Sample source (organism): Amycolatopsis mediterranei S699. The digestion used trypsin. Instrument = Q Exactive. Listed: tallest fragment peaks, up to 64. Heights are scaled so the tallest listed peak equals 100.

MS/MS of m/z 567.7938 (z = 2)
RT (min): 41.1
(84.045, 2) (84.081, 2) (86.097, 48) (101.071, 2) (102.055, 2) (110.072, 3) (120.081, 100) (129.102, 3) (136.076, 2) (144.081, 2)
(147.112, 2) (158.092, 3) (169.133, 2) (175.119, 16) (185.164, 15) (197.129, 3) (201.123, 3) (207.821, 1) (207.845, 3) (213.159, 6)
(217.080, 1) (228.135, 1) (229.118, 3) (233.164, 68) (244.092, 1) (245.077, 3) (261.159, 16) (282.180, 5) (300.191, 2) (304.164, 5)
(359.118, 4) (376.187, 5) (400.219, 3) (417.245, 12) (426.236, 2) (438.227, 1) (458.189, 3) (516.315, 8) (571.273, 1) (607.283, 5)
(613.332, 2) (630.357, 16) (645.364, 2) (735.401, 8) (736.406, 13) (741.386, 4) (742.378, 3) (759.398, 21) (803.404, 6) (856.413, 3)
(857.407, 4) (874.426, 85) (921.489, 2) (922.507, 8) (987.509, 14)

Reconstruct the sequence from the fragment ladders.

Converting the precursor at m/z 567.7938 (2+) to neutral mass gives 1133.573 Da.

The y series goes from the C-terminus, and its starting value is water plus a proton (19.018):
y1 175.119: +156.101 = R
y2 304.164: +129.045 = E
y3 417.245: +113.081 = L/I
y4 516.315: +99.070 = V
y5 630.357: +114.042 = N
y6 759.398: +129.041 = E
y7 874.426: +115.028 = D
y8 987.509: +113.083 = L/I
Remaining mass between the last y ion and MH+: 147.07 = F

In the b series, reading runs from the N-terminus and begins at a proton (1.007):
b2 261.159: +260.152 = perhaps F + L/I (order unknown)
b3 376.187: +115.028 = D

The peptide comes out as FLDENVLER, calculated mass 1133.572 Da. Note that the steps do not separate L from I.

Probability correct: 99%
Identified fragments: 84.05: immonium E-H2O, 86.10: immonium L/I, 102.06: immonium E, 120.08: immonium F, 158.09: y1-NH3, 175.12: y1, 185.16: int(VL-CO), 201.12: int(LD-CO), 213.16: int(VL), 217.08: int(DE-CO), 229.12: int(LD), 233.16: a2, 244.09: int(EN), 245.08: int(DE), 261.16: b2, 304.16: y2, 359.12: int(DEN), 376.19: b3, 400.22: y3-NH3, 417.25: y3, 458.19: int(DENV), 516.32: y4, 613.33: y5-NH3, 630.36: y5, 741.39: y6-H2O, 742.38: y6-NH3, 759.40: y6, 856.41: y7-H2O, 857.41: y7-NH3, 874.43: y7, 987.51: y8